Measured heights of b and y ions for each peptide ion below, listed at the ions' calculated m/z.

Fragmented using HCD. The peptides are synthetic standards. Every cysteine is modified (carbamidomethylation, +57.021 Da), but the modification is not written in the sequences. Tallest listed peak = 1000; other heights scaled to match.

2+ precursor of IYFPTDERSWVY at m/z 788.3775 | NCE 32
1152.532	1000 <y_9>
277.155	796 <b_2>
839.405	287 <y_6>
576.770	278 <y_9^2>
1299.600	235 <y_10>
1055.479	201 <y_8>
650.304	142 <y_10^2>
954.432	128 <y_7>
182.081	108 <y_1>
281.150	57 <y_2>
710.362	52 <y_5>
424.223	47 <b_3>
1295.605	24 <b_10>
1462.664	22 <y_11>
1022.494	9 <b_8>
1109.526	8 <b_9>

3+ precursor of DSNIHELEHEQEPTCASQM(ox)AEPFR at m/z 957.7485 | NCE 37
419.240	1000 <y_3>
696.295	541 <b_6>
938.421	506 <b_8>
567.252	411 <b_5>
175.119	408 <y_1>
317.109	338 <b_3>
731.316	338 <b_12^2>
619.320	332 <y_5>
538.244	289 <b_9^2>
766.355	259 <y_6>
602.765	233 <b_10^2>
1052.483	198 <y_9>
666.794	181 <b_11^2>
1204.523	180 <b_10>
430.193	180 <b_4>
809.379	173 <b_7>
548.283	163 <y_4>
981.446	149 <y_8>
1212.514	148 <y_10>
203.066	134 <b_2>
1075.480	123 <b_9>
894.414	111 <y_7>

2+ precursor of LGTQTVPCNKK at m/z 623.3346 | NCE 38
646.334	1000 <y_5>
846.450	183 <y_7>
745.403	156 <y_6>
549.281	92 <y_4>
171.113	83 <b_2>
389.251	80 <y_3>
147.113	41 <y_1>
272.160	38 <b_3>
323.671	37 <y_5^2>
275.208	36 <y_2>
974.509	27 <y_8>
1132.578	27 <y_10>
550.282	24 <b_10^2>
400.219	12 <b_4>
487.758	11 <y_8^2>
566.793	6 <y_10^2>
1075.556	4 <y_9>

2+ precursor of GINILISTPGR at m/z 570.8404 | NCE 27
630.357	1000 <y_6>
743.441	950 <y_7>
517.273	733 <y_5>
285.156	670 <b_3>
398.240	423 <b_4>
511.324	236 <b_5>
430.241	199 <y_4>
329.193	164 <y_3>
856.525	123 <y_8>
171.113	110 <b_2>
970.568	92 <y_9>
624.408	77 <b_6>
711.440	24 <b_7>
175.119	16 <y_1>
485.788	12 <y_9^2>
372.224	8 <y_7^2>
232.140	8 <y_2>
428.766	4 <y_8^2>
315.682	2 <y_6^2>

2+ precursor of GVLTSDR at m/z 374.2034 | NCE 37
175.119	1000 <y_1>
478.226	709 <y_4>
591.310	617 <y_5>
377.178	341 <y_3>
157.097	246 <b_2>
573.288	172 <b_6>
290.146	93 <y_2>
270.181	22 <b_3>

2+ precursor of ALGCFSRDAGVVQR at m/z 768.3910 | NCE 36
629.373	1000 <y_6>
175.119	883 <y_1>
907.409	500 <b_8>
1134.536	417 <b_11>
744.400	394 <y_7>
1035.468	270 <b_10>
1233.604	249 <b_12>
185.128	236 <b_2>
558.336	221 <y_5>
1361.663	170 <b_13>
303.178	146 <y_2>
402.246	142 <y_3>
676.330	109 <y_12^2>
242.150	106 <b_3>
792.382	96 <b_7>
402.181	77 <b_4>
567.804	72 <y_10^2>
518.237	48 <b_10^2>
647.820	44 <y_11^2>
978.446	43 <b_9>
494.270	26 <y_9^2>
501.314	23 <y_4>
681.335	17 <b_13^2>
732.872	16 <y_13^2>

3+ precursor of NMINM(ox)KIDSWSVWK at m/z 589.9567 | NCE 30
761.890	1000 <y_12^2>
705.348	861 <y_11^2>
333.192	716 <y_2>
907.431	658 <y_7>
246.091	581 <b_2>
147.113	573 <y_1>
1020.515	388 <y_8>
519.293	354 <y_4>
792.404	353 <y_6>
359.175	235 <b_3>
648.326	232 <y_10^2>
1148.610	203 <y_9>
811.379	133 <b_13^2>
574.809	133 <y_9^2>
432.261	111 <y_3>
827.410	108 <y_13^2>
353.190	46 <y_5^2>

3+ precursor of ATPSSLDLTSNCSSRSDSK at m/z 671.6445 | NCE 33
872.394	1000 <y_16^2>
234.145	855 <y_2>
920.921	798 <y_17^2>
828.878	762 <y_15^2>
728.820	513 <y_13^2>
1228.522	427 <y_11>
785.362	419 <y_14^2>
1127.475	341 <y_10>
614.765	317 <y_11^2>
147.113	306 <y_1>
173.092	288 <b_2>
1040.443	234 <y_9>
766.369	194 <y_7>
926.400	189 <y_8>
1456.633	189 <y_13>
1341.606	166 <y_12>
564.241	136 <y_10^2>
1569.717	121 <y_14>
270.145	113 <b_3>
436.204	109 <y_4>